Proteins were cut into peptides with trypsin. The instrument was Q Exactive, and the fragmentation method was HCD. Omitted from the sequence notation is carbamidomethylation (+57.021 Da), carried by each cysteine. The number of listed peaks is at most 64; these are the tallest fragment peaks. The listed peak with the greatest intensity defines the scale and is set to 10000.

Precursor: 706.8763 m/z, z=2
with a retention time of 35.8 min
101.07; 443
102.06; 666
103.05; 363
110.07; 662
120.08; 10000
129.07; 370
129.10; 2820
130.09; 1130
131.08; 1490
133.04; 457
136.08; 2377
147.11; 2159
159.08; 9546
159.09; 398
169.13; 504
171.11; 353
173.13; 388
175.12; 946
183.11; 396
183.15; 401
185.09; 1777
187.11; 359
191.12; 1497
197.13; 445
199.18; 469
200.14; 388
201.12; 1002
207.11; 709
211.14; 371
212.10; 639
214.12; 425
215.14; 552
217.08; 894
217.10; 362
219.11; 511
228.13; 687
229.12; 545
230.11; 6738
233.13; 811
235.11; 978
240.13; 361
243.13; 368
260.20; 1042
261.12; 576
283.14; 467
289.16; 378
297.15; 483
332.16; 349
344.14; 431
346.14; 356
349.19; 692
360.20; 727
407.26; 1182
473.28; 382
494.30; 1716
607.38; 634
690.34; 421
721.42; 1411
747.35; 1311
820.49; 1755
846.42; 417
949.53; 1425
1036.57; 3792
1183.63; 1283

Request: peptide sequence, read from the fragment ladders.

The precursor m/z of 706.8763 at charge 2+ translates to a neutral mass of 1411.738 Da.

y ladder, read from the C-terminal end, beginning with water plus a proton (19.018):
y1 147.11: +128.09 = K
y2 260.20: +113.09 = L/I
y3 407.26: +147.06 = F
y4 494.30: +87.04 = S
y5 607.38: +113.08 = L/I
y6 721.42: +114.04 = N
y7 820.49: +99.07 = V
y8 949.53: +129.04 = E
y9 1036.57: +87.04 = S
y10 1183.63: +147.06 = F
From the last y ion to the intact peptide (MH+): 229.12 = a gap (could be Q + T, in either order)

b ions, from the N-terminus, starting at a proton (1.007):
b2 159.08: +158.07 = a gap (could be A + S, or G + T, in either order)
b3 230.11: +71.03 = A

Together the steps give [gap 158.07]AFSEVNLSFLK, with each open stretch written as its mass. I and L are not distinguished.

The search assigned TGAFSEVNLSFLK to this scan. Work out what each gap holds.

The gap of 158.07 is TG, calculated 158.069.
The peptide's calculated mass is 1411.735 Da.

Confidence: 99%
Annotation:
m/z 101.07: internal-GA-CO
m/z 102.06: imm. E
m/z 120.08: imm. F
m/z 129.07: internal-GA
m/z 129.10: y1-H2O
m/z 130.09: y1-NH3
m/z 131.08: a2
m/z 147.11: y1
m/z 159.08: b2
m/z 173.13: internal-LS-CO
m/z 183.11: internal-LS-H2O
m/z 191.12: internal-AF-CO
m/z 200.14: internal-NL-CO
m/z 201.12: internal-LS
m/z 207.11: internal-FS-CO
m/z 212.10: b3-H2O
m/z 214.12: internal-VN
m/z 217.08: internal-SE
m/z 217.10: internal-FS-H2O
m/z 219.11: internal-AF
m/z 228.13: internal-NL
m/z 229.12: internal-EV
m/z 230.11: b3
m/z 235.11: internal-FS
m/z 260.20: y2
m/z 407.26: y3
m/z 494.30: y4
m/z 607.38: y5
m/z 721.42: y6
m/z 820.49: y7
m/z 949.53: y8
m/z 1036.57: y9
m/z 1183.63: y10